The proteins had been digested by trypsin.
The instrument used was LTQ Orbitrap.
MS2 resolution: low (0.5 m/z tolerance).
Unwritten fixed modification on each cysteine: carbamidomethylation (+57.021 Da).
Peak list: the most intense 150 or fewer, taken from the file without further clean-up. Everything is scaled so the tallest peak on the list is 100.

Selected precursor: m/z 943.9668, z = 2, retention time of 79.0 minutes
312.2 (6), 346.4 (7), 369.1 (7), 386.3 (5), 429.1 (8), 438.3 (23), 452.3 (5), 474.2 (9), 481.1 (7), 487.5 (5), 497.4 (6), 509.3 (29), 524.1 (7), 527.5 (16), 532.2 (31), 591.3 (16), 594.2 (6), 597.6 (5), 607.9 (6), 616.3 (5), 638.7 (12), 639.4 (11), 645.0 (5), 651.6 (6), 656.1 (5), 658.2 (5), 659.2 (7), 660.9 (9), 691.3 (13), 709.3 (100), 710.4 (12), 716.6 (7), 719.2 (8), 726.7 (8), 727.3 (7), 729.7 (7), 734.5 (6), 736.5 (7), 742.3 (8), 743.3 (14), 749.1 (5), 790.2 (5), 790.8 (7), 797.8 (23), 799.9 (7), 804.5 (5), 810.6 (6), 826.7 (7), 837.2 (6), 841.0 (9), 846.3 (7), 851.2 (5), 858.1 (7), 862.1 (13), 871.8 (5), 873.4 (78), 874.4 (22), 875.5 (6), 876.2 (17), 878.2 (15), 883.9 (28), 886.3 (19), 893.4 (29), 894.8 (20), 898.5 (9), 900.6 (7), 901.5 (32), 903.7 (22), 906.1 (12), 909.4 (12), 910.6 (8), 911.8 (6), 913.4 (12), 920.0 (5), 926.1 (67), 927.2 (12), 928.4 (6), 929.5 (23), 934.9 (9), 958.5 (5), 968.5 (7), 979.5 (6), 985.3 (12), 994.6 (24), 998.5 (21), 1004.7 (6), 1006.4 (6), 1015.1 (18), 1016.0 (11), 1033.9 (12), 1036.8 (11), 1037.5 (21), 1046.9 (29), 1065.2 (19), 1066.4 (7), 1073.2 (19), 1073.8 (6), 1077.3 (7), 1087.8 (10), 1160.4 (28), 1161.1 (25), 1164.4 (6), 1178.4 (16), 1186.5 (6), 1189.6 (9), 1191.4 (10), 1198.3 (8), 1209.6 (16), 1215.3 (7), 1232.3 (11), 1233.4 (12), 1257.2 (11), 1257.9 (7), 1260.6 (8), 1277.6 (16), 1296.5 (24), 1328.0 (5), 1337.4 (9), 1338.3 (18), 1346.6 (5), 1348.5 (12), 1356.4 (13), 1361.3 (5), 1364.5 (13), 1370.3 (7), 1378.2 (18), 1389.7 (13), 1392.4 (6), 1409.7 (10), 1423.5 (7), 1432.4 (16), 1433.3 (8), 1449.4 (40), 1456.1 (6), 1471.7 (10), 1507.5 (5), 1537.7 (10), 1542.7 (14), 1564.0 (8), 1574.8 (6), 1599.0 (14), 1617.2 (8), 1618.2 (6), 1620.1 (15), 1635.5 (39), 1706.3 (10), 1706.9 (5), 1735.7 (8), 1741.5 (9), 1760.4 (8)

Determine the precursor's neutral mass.
The calculation (m/z − 1.00728) × 2 returns 1885.919 Da.

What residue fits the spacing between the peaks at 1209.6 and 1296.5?
They sit 86.9 apart, and that matches serine (S) (residue mass 87.0).

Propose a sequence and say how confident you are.
AVCM[Oxidation]LSNTTAIAEAWAR[Label:13C(6)] (confidence 0.99)

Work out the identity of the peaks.
mz,ion
438.3,y3
509.3,y4
591.3,b5
691.3,y6-H2O
709.3,y6
710.4,y6 isotope
804.5,y7-H2O
893.4,b8 or y8
934.9,precursor-H2O^2
994.6,y9
1160.4,b11-H2O
1178.4,b11
1209.6,y11
1296.5,y12
1409.7,y13
1449.4,b14
1635.5,b15
1706.9,b16

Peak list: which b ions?
b5, b11, b14, b15 and b16.

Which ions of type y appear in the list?
y3, y4, y6, y9, y11, y12 and y13.

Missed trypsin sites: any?
No site was missed.